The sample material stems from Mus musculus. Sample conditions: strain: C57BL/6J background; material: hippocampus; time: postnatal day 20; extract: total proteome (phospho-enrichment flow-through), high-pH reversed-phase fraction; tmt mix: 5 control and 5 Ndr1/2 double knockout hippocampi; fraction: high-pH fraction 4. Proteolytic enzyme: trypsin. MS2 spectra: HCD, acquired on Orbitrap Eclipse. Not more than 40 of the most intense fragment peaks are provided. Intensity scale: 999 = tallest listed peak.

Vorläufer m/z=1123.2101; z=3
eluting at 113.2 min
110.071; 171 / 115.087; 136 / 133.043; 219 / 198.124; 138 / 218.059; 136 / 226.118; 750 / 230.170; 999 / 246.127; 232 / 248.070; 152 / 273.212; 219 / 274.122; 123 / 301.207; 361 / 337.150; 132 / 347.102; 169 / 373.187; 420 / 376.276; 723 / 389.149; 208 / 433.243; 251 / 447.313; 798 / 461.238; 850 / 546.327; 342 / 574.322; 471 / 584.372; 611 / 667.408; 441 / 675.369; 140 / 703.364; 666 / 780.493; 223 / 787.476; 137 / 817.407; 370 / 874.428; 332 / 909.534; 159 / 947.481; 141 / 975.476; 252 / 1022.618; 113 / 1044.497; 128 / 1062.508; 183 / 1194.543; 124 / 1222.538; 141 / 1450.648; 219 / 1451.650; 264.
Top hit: (tmt)-AC(cam)IENGTSC(cam)IDIC(cam)GEPQFLELM(ox)HAK(tmt) (very strong, 99%)
Modified residues: a TMT 6/10/11-plex tag on the N-terminus, carbamidomethylation on C2, carbamidomethylation on C9, carbamidomethylation on C13, oxidation on M22 and a TMT 6/10/11-plex tag on K25
Elemental formula: C137[13C]8H233N35[15N]2O46S4
Error: -1.1 ppm
Backbone bonds with an ion: 13 of 24
Protein: Saccharopine dehydrogenase-like oxidoreductase (Sccpdh, Q8R127)
Precursor neutral mass: 3366.608 Da
Order not shown by the fragments: I10-D11, I12-M22
Fragment assignments:
| m/z | ion |
|---|---|
| 110.071 | imm H |
| 133.043 | imm C(cam) |
| 198.124 | int. PQ-CO |
| 218.059 | int. C(cam)G |
| 226.118 | int. PQ |
| 230.170 | whole tag |
| 246.127 | int. C(cam)I-CO |
| 248.070 | int. SC(cam) |
| 273.212 | a1 |
| 274.122 | int. C(cam)I |
| 301.207 | b1 |
| 347.102 | int. C(cam)GE |
| 373.187 | int. PQF |
| 376.276 | y1 |
| 389.149 | int. C(cam)ID |
| 433.243 | a2 |
| 447.313 | y2 |
| 461.238 | b2 |
| 546.327 | a3 |
| 574.322 | b3 |
| 584.372 | y3 |
| 667.408 | y4-CH4SO |
| 675.369 | a4 |
| 703.364 | b4 |
| 780.493 | y5-CH4SO |
| 817.407 | b5 |
| 874.428 | b6 |
| 909.534 | y6-CH4SO |
| 947.481 | a7 |
| 975.476 | b7 |
| 1022.618 | y7-CH4SO |
| 1044.497 | b8-H2O |
| 1062.508 | b8 |
| 1194.543 | a9 |
| 1222.538 | b9 |
| 1450.648 | b11 |
| 1451.650 | b11 iso1 |